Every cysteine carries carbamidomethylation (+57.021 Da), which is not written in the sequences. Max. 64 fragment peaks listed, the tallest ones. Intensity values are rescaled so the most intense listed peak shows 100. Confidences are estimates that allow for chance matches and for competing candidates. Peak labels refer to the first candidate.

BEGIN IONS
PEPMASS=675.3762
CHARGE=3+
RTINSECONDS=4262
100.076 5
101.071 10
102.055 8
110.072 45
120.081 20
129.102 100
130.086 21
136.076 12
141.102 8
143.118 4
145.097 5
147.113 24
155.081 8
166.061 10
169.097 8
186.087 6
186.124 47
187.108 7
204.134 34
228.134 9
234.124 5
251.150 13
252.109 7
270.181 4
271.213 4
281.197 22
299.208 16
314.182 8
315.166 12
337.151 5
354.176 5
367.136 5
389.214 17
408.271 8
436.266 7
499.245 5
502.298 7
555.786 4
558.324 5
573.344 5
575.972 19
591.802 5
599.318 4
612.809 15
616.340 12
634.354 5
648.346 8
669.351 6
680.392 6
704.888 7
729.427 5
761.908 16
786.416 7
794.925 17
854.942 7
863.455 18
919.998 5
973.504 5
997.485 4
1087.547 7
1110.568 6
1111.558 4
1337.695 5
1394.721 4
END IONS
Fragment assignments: [(147.113, "y1"), (204.134, "y2"), (389.214, "y4"), (502.298, "y5"), (616.340, "y6"), (729.427, "y7"), (573.344, "y10^2+"), (680.392, "y12^2+"), (794.925, "y14^2+"), (863.455, "y15^2+"), (575.972, "y15^3+"), (919.998, "y16^2+"), (186.124, "b2"), (299.208, "b3"), (436.266, "b4"), (591.802, "b10^2+"), (648.346, "b11^2+"), (704.888, "b12^2+"), (761.908, "b13^2+"), (129.102, "y1-18"), (130.086, "y1-17"), (187.108, "y2-17"), (314.182, "y3-18"), (315.166, "y3-17"), (599.318, "y6-17"), (786.416, "y14-17^2+"), (854.942, "y15-17^2+"), (169.097, "b2-17"), (281.197, "b3-18"), (141.102, "b3-18^2+"), (271.213, "a3"), (408.271, "a4"), (186.087, "internal-GQ"), (228.134, "internal-IN"), (251.150, "internal-IH"), (252.109, "internal-HN"), (367.136, "internal-HND"), (101.071, "Imm-Q"), (110.072, "Imm-H"), (120.081, "Imm-F")]
Best candidate: GKIHNDVDRFLINLGQGK - 99%
Mods: none | Elemental formula: C89H146N28O26 | Precursor mass error: +5.2 ppm | Share of listed intensity explained: 80% | Bond coverage: 12 of 17 | Organism: Mus musculus | Stretches of unproven order: G1-K2, N5-D6, V7-D8, R9-F10, G15-Q16

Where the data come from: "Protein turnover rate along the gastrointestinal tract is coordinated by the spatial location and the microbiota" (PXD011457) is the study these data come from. In terms of species, the sample is from Mus musculus. Sample conditions: fraction: SAX fraction pH 3. Digestion of the proteins employed trypsin. Fragmentation used: HCD.